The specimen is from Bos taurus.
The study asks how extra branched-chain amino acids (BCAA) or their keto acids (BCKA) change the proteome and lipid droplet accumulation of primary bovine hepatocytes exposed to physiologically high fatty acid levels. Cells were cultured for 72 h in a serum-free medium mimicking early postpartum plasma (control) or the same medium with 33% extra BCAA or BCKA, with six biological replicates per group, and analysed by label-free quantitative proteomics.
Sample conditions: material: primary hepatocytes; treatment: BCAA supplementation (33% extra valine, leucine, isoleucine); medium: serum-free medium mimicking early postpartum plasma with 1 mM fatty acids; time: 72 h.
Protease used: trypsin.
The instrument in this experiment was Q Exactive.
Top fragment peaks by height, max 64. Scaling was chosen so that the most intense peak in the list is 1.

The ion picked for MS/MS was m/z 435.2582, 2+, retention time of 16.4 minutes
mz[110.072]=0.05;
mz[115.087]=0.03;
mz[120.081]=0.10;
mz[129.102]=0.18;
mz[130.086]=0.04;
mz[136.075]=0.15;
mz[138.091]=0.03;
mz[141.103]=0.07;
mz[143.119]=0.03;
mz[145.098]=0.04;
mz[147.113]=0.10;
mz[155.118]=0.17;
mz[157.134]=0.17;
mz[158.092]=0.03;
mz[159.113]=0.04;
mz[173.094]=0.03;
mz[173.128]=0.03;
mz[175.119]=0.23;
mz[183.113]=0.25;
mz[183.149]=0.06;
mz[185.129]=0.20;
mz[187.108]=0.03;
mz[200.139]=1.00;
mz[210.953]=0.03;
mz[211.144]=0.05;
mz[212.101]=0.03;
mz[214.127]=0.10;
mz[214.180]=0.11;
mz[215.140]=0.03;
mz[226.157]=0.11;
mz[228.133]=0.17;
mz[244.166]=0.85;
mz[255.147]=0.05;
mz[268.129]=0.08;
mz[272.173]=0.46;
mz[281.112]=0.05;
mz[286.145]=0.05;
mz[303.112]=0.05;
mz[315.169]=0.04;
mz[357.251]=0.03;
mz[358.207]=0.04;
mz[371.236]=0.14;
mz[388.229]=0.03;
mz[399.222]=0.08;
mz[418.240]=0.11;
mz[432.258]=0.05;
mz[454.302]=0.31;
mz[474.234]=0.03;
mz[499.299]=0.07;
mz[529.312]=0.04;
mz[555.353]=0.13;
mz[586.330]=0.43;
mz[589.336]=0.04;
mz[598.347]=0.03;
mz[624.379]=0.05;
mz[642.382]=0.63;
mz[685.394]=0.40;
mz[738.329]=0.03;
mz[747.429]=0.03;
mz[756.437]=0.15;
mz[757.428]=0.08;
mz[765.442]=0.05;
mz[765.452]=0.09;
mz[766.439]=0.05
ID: NLSTPLPK
Est. probability: 99%
PTMs: none
Chemical formula: C39H68N10O12
Calculated monoisotopic mass: 868.5018 Da
Error: +0.0 ppm
Cleavages seen: 6 of 7
Protein: Microtubule-associated protein 4 (MAP4, P36225)
Location: 772-779
Species: Bos taurus
Peak identities:
mz[110.072]=0.05 "unknown";
mz[115.087]=0.03 "unknown";
mz[120.081]=0.10 "unknown";
mz[129.102]=0.18 "y1-H2O";
mz[130.086]=0.04 "y1-NH3";
mz[136.075]=0.15 "unknown";
mz[138.091]=0.03 "unknown";
mz[141.103]=0.07 "unknown";
mz[143.119]=0.03 "unknown";
mz[145.098]=0.04 "unknown";
mz[147.113]=0.10 "y1";
mz[155.118]=0.17 "unknown";
mz[157.134]=0.17 "unknown";
mz[158.092]=0.03 "unknown";
mz[159.113]=0.04 "unknown";
mz[173.094]=0.03 "unknown";
mz[173.128]=0.03 "unknown";
mz[175.119]=0.23 "unknown";
mz[183.113]=0.25 "unknown";
mz[183.149]=0.06 "unknown";
mz[185.129]=0.20 "unknown";
mz[187.108]=0.03 "unknown";
mz[200.139]=1.00 "a2";
mz[210.953]=0.03 "unknown";
mz[211.144]=0.05 "unknown";
mz[212.101]=0.03 "unknown";
mz[214.127]=0.10 "unknown";
mz[214.180]=0.11 "unknown";
mz[215.140]=0.03 "unknown";
mz[226.157]=0.11 "y2-H2O";
mz[228.133]=0.17 "b2";
mz[244.166]=0.85 "y2";
mz[255.147]=0.05 "unknown";
mz[268.129]=0.08 "unknown";
mz[272.173]=0.46 "unknown";
mz[281.112]=0.05 "unknown";
mz[286.145]=0.05 "unknown";
mz[303.112]=0.05 "unknown";
mz[315.169]=0.04 "b3";
mz[357.251]=0.03 "y3";
mz[358.207]=0.04 "unknown";
mz[371.236]=0.14 "unknown";
mz[388.229]=0.03 "unknown";
mz[399.222]=0.08 "int. LSTP";
mz[418.240]=0.11 "unknown";
mz[432.258]=0.05 "unknown";
mz[454.302]=0.31 "y4";
mz[474.234]=0.03 "unknown";
mz[499.299]=0.07 "unknown";
mz[529.312]=0.04 "unknown";
mz[555.353]=0.13 "y5";
mz[586.330]=0.43 "unknown";
mz[589.336]=0.04 "unknown";
mz[598.347]=0.03 "unknown";
mz[624.379]=0.05 "y6-H2O";
mz[642.382]=0.63 "y6";
mz[685.394]=0.40 "unknown";
mz[738.329]=0.03 "unknown";
mz[747.429]=0.03 "unknown";
mz[756.437]=0.15 "unknown";
mz[757.428]=0.08 "unknown";
mz[765.442]=0.05 "unknown";
mz[765.452]=0.09 "unknown";
mz[766.439]=0.05 "unknown"